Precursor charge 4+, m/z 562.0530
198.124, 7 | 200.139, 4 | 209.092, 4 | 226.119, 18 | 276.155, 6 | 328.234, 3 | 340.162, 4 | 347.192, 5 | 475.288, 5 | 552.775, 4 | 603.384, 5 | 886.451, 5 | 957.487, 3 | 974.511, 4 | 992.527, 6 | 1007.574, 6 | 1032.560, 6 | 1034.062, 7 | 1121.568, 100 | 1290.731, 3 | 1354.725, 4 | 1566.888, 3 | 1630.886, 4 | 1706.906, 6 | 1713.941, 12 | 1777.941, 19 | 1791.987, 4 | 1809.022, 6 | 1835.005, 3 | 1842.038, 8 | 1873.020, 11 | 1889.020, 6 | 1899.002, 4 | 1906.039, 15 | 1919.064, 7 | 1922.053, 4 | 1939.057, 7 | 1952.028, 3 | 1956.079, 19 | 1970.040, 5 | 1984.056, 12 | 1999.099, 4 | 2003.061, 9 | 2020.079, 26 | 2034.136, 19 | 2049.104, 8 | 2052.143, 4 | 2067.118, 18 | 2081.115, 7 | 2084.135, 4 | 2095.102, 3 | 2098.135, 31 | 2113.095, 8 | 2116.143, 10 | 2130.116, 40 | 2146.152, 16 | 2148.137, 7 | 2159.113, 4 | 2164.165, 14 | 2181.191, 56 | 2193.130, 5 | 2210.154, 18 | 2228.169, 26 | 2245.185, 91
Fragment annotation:
198.124,a2
209.092,b2-NH3
226.119,b2
276.155,y2
328.234,internal-KKA
340.162,b3
347.192,y3
475.288,y4
603.384,y5
974.511,y8-CH4SO
1007.574,b9
1290.731,b12-CH4SO
1354.725,b12
1706.906,y14
1713.941,y15-CH4SO
1777.941,y15
1835.005,b16-CH4SO
1842.038,y16-CH4SO
1889.020,y16-NH3
1899.002,b16
1906.039,y16
1952.028,b17-H2O
1956.079,y17-CH4SO
1970.040,b17
2003.061,y17-NH3
2020.079,y17
2034.136,b18-CH4SO
2081.115,b18-NH3
2084.135,y18-CH4SO
2098.135,b18
2130.116,y18-H2O
2148.137,y18
2245.185,p
Best match: PQNKAARLQISM[Oxidation]C[Carbamidomethyl]QKKAKE
How sure: very strong, 99%
Other candidates: -
Modifications: oxidation on M12 and carbamidomethylation on C13 | Precursor mass error: -0.1 ppm | Explained intensity: 52% | Bond coverage: 12 of 18 | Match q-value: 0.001 | From protein: Peptidyl-prolyl cis-trans isomerase FKBP5 (FKBP5, Q13451) | Protein positions: 382-400

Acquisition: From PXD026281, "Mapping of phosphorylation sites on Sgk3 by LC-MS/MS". Sample origin: Homo sapiens. The study maps phosphorylation sites on recombinant human Sgk3 kinase purified from two expression hosts, insect Sf9 cells and human HEK 293T cells, to check stimulation loop, turn motif and hydrophobic motif phosphorylation. Each purified protein was digested with GluC and analysed by LC-MS/MS. The protease used was Glu-C. Data were collected on Q Exactive. Processing: isotope clusters collapsed and converted to charge 1; other peaks left as measured.